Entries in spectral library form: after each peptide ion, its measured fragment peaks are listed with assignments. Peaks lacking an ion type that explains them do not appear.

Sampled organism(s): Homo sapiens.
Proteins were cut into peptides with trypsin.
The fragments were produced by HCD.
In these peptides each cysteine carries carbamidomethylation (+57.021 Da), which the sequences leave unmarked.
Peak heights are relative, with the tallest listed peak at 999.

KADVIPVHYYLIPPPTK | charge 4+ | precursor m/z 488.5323
```
136.076 <201> (immonium Y)
147.113 <210> (y1+)
200.140 <227> (b2+)
270.164 <418> (y5++)
345.214 <325> (y3+)
414.237 <109> (b4+)
430.754 <799> (b8++)
442.267 <848> (y4+)
512.286 <748> (b9++)
539.320 <999> (y5+)
593.818 <562> (b10++)
650.359 <197> (b11++)
723.443 <226> (b7+)
773.403 <121> (int. PVHYYL)
860.506 <113> (b8+)
```
Confidence: secure, 99%

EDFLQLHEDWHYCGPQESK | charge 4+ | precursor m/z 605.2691
```
217.082 <578> (a2+)
234.146 <824> (y2+)
245.077 <775> (b2+)
645.319 <729> (y6+)
646.282 <790> (y10++)
768.306 <489> (y12++)
805.355 <826> (y7+)
836.847 <668> (y13++)
893.386 <438> (y14++)
968.414 <999> (y8+)
```
Confidence: secure, 99%

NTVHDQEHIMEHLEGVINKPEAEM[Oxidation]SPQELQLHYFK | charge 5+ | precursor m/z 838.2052
```
294.181 <332> (y2+)
457.246 <601> (y3+)
481.208 <327> (b8++)
590.935 <288> (b15+++)
594.305 <668> (y4+)
651.846 <664> (y10++)
707.391 <543> (y5+)
736.325 <521> (b12++)
818.418 <325> (y6-NH3+)
857.391 <454> (b14++)
885.899 <478> (b15++)
933.444 <333> (y15++)
935.433 <999> (b16++)
948.534 <699> (y7+)
962.444 <473> (b25+++)
981.968 <755> (y16++)
991.980 <392> (b17++)
1048.994 <416> (b18++)
1077.573 <703> (y8+)
1302.678 <691> (y10+)
```
Confidence: secure, 99%